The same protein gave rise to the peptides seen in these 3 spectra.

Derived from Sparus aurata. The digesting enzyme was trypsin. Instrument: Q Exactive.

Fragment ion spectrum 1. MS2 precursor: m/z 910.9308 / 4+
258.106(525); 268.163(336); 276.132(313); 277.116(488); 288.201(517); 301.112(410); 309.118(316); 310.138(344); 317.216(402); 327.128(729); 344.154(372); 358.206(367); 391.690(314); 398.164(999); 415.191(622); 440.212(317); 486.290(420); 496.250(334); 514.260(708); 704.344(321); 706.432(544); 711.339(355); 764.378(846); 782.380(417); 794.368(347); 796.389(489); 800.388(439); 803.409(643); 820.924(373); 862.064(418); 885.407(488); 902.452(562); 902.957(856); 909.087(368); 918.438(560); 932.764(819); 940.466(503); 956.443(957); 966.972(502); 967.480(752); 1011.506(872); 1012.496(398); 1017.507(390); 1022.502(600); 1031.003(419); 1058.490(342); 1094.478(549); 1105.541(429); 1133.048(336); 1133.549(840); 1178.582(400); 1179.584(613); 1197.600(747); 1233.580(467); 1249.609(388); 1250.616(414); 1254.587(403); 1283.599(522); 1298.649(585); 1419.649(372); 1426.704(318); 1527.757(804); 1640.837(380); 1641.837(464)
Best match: QSQAVQSAFEGNEGFQEYLTQTSVAHLEEDAVK [0.99]
Fragment matches: 398.16 = b4-NH3+; 1011.51 = y9+; 902.96 = y16++ isotope; 764.38 = y14++; 1133.55 = y20++ isotope; 1527.76 = y14+; 967.48 = y17++ isotope; 1197.60 = y11+; 327.13 = b3-NH3+; 514.26 = b5+; 803.41 = y7+; 415.19 = b4+; 1179.58 = y11-H2O+; 1298.65 = y12+; 902.45 = y16++; 258.11 = QE internal; 940.47 = y8+; 966.97 = y17++; 277.12 = FE internal; 1641.84 = y15+ isotope; 800.39 = b8+; 1031.00 = y18++; 782.38 = b8-H2O+; 301.11 = EGN internal; 1254.59 = y22++; 317.22 = y3+; 1640.84 = y15+; 820.92 = y15++; 1419.65 = b26++; 344.15 = b3+; 711.34 = b7-H2O+; 1058.49 = b10-H2O+; 1133.05 = y20++; 496.25 = b5-H2O+; 1426.70 = y13+; 276.13 = FQ internal

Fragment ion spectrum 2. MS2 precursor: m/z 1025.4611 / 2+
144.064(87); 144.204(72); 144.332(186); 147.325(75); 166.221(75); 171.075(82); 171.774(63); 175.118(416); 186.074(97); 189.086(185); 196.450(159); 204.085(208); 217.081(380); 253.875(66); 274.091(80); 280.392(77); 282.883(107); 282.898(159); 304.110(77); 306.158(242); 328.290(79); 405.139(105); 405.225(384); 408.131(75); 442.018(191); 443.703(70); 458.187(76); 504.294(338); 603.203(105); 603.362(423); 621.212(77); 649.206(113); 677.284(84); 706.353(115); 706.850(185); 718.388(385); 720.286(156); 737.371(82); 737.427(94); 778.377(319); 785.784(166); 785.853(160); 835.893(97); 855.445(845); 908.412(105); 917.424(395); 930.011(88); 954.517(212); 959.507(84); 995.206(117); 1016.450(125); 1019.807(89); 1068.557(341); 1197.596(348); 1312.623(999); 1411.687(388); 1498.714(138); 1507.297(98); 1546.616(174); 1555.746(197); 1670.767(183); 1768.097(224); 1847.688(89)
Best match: SEYDGSVDENVHDVVVMR [0.99]
Fragment matches: 1312.62 = y11+; 855.45 = y7+; 603.36 = y5+; 175.12 = y1+; 917.42 = y16++; 1411.69 = y12+; 718.39 = y6+; 405.23 = y3+; 217.08 = b2+; 1197.60 = y10+; 1068.56 = y9+; 504.29 = y4+; 778.38 = y14++; 306.16 = y2+; 954.52 = y8+; 1555.75 = y14+; 189.09 = a2+; 706.85 = y12++ isotope; 1670.77 = y15+; 1546.62 = b14+; 720.29 = b7-H2O+; 1498.71 = y13+; 1016.45 = p-H2O++; 706.35 = y12++; 908.41 = y16-H2O++; 835.89 = y15++; 621.21 = b6-H2O+; 458.19 = VDEN internal

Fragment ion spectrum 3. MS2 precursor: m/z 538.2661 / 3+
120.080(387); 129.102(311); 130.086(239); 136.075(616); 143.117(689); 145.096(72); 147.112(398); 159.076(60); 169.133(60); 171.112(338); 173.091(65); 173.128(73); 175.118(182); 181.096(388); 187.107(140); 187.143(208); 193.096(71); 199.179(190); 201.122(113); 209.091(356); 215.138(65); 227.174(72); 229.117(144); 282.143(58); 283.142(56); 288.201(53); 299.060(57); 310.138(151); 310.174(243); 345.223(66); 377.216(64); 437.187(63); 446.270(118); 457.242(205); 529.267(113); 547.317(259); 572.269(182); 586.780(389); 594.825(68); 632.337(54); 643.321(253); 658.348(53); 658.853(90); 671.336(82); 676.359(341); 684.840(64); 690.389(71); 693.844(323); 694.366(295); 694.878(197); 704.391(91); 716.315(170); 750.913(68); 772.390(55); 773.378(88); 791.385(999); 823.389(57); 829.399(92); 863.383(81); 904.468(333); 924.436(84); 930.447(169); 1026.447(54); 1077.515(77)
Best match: EPTLDRETVDFYK [0.99]
Fragment matches: 136.08 = imm. Y; 147.11 = y1+; 586.78 = y9++; 120.08 = imm. F; 209.09 = b2-H2O+; 693.84 = y11++; 129.10 = y1-H2O+; 643.32 = y10++; 310.17 = y2+; 130.09 = y1-NH3+; 457.24 = y3+; 572.27 = y4+; 310.14 = b3-H2O+; 529.27 = y8++; 924.44 = b8-H2O+; 671.34 = y5+; 684.84 = y11-H2O++; 823.39 = b7-H2O+; 772.39 = y6+

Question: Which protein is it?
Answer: Uncharacterized LOC115591284 (LOC115591284, A0A671UTC1).